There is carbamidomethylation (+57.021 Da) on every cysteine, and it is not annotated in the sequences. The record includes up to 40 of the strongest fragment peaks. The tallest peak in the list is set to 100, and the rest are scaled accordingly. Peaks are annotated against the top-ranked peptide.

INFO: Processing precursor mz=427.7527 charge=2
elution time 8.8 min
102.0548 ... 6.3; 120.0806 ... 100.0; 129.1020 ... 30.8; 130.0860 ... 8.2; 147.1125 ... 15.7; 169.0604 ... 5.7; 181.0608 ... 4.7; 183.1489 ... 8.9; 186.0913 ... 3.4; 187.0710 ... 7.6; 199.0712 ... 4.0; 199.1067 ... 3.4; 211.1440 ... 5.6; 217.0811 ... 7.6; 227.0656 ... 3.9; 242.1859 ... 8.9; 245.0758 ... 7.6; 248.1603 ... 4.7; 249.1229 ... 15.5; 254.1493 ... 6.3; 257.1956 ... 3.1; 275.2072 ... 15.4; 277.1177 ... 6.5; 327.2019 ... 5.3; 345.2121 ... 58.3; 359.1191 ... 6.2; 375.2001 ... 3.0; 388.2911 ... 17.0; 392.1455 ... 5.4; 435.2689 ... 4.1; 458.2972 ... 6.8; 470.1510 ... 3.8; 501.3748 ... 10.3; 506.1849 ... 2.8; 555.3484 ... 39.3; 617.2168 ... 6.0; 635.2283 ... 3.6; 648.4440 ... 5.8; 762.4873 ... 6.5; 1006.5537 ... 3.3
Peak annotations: 147.1125 [y1+ +K], 248.1603 [y2+ +T], 345.2121 [y3+ +P], 458.2972 [y4+ +L], 555.3484 [y5+ +P], 187.0710 [b2+ +EG], 129.1020 [y1-H2O+], 130.0860 [y1-NH3+], 327.2019 [y3-H2O+], 169.0604 [b2-H2O+], 102.0548 [a1+]
Sequence: EGIPLPTK
Estimated confidence: secure
Calculated monoisotopic mass: 853.4909 Da
Backbone bonds with an ion: 6 of 7
Precursor neutral mass: 853.491 Da

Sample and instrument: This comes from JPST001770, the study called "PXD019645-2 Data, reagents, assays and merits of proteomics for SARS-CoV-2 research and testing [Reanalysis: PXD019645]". Peptides were produced with trypsin as the protease. The spectra were recorded on Orbitrap Fusion Lumos.